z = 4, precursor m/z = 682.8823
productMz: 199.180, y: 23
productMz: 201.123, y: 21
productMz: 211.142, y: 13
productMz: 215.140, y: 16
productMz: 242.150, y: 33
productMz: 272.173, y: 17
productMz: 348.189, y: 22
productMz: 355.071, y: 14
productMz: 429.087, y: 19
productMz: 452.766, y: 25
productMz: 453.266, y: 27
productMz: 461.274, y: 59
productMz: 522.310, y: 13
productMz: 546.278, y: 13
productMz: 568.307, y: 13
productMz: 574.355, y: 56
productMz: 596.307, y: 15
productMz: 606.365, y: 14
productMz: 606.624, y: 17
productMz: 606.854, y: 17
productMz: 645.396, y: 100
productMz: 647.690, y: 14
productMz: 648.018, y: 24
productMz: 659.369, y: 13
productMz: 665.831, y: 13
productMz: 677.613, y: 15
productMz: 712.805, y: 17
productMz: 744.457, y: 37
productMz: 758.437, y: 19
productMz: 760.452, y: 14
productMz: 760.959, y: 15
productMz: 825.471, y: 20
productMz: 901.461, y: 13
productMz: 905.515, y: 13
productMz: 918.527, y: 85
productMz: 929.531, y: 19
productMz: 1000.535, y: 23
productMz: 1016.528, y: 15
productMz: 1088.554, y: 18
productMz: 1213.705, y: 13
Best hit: SVLQAQSASPIFTHVYAALVAIINSK, tentative, 60%; alternatively another sequence or form, tentative, 40%
Observed mass: 2727.500 Da
What each peak is:
348.189 → y3
461.274 → y4
574.355 → y5
645.396 → y6
744.457 → y7

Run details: Source species: Homo sapiens. Whole cell lysates pulled down with anti-Flag affinity gel; eluates run on SDS-PAGE, Coomassie-stained, all bands excised and in-gel digested; LC-MS/MS on Q Exactive HF; proteins searched against human UniProt at 1% FDR. Digestion: trypsin. The measurements used Q Exactive HF as the mass spectrometer and HCD for fragmentation.